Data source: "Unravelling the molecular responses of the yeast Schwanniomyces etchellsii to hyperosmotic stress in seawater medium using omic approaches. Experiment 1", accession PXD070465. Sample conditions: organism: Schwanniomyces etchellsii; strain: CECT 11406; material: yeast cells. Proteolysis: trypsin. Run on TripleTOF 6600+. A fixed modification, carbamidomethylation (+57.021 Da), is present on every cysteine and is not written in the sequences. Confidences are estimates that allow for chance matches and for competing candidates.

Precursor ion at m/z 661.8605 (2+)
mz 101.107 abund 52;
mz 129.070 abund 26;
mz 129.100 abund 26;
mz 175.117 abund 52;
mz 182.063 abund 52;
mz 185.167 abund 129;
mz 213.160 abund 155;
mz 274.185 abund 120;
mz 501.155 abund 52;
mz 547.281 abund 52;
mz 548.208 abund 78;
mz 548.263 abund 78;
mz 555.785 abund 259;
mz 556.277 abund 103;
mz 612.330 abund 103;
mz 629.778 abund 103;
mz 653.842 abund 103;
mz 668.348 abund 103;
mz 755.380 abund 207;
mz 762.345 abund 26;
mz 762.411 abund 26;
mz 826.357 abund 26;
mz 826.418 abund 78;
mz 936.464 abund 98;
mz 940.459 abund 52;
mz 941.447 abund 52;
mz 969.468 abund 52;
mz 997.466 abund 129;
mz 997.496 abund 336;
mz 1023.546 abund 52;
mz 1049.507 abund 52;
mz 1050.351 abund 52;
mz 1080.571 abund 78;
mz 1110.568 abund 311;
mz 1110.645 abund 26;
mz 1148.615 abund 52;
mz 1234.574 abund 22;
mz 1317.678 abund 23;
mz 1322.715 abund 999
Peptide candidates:
1) VLIGNASEHQVR - confident
Molecular formula: C56H95N19O18; Mass error: -2.9 ppm; Cleavages seen: 8 of 11; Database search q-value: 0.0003; Precursor neutral mass: 1321.706 Da
Fragment matches:
- 175.117: y1+
- 185.167: a2+
- 213.160: b2+
- 274.185: y2+
- 547.281: y10-NH3++
- 555.785: y10++
- 612.330: y11++
- 668.348: y5+
- 755.380: y6+
- 826.418: y7+
- 940.459: y8+
- 1110.568: y10+
- 1148.615: b11+
- 1322.715: precursor+